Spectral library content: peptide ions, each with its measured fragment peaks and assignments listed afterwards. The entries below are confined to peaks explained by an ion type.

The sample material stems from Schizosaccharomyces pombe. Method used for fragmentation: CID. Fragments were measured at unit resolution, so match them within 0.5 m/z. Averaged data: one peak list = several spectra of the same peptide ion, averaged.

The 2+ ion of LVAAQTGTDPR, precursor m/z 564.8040
175.1; 0.04 y(1)
185.2; 0.03 a(2)
213.0; 0.07 b(2)
254.2; 0.03 y(2)-H2O
272.2; 1.00 y(2)
284.1; 0.03 b(3)
327.2; 0.03 a(4)
355.2; 0.02 b(4)
387.3; 0.04 y(3)
458.8; 0.05 y(9)^2
483.3; 0.06 b(5)
488.4; 0.03 y(4)
584.3; 0.04 b(6)
646.3; 0.19 y(6)
724.3; 0.04 b(8)-H2O
742.4; 0.03 b(8)
743.4; 0.01 b(8) M+1
756.4; 0.04 y(7)-H2O
774.3; 0.11 y(7)
775.4; 0.04 y(7) M+1
839.4; 0.23 b(9)-H2O
845.3; 0.12 y(8)
846.4; 0.02 y(8) M+1
857.3; 0.88 b(9)
858.4; 0.24 b(9) M+1
898.3; 0.02 y(9)-H2O
899.4; 0.03 y(9)-NH3
916.4; 0.28 y(9)
917.4; 0.10 y(9) M+1
Conf.: 99%

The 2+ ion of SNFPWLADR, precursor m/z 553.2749
185.1; 0.02 b(2)-NH3
202.1; 0.12 b(2)
290.2; 0.06 y(2)
332.2; 0.02 b(3)-NH3
349.2; 0.22 b(3)
361.2; 0.10 y(3)
379.2; 0.05 y(6)^2
429.2; 0.02 b(4)-NH3
452.9; 0.33 y(7)^2
509.8; 0.03 y(8)^2
544.3; 0.19 prec-H2O^2
615.2; 0.03 b(5)-NH3
616.2; 0.01 b(5)-NH3 M+1
632.2; 0.02 b(5)
660.3; 0.10 y(5)
661.3; 0.02 y(5) M+1
745.3; 0.05 b(6)
746.4; 0.02 b(6) M+1
757.4; 1.00 y(6)
758.3; 0.19 y(6) M+1
799.4; 0.04 b(7)-NH3
800.3; 0.01 b(7)-NH3 M+1
816.3; 0.03 b(7)
904.5; 0.25 y(7)
905.6; 0.05 y(7) M+1
Conf.: 99%

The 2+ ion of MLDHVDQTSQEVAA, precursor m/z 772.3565
578.3; 0.07 b(5)-H2O
596.3; 0.10 b(5)
604.4; 0.06 y(6)
642.9; 1.00 b(11)^2
692.5; 0.72 b(12)^2
705.3; 0.08 y(7)
727.8; 0.70 b(13)^2
839.5; 0.18 b(7)
840.5; 0.05 b(7) M+1
922.5; 0.05 b(8)-H2O
940.5; 0.19 b(8)
941.5; 0.06 b(8) M+1
1009.5; 0.06 b(9)-H2O
1027.6; 0.09 b(9)
1028.6; 0.06 b(9) M+1
1155.5; 0.10 b(10)
1156.6; 0.07 b(10) M+1
1284.5; 0.15 b(11)
1285.5; 0.08 b(11) M+1
1383.6; 0.06 b(12)
Conf.: 99%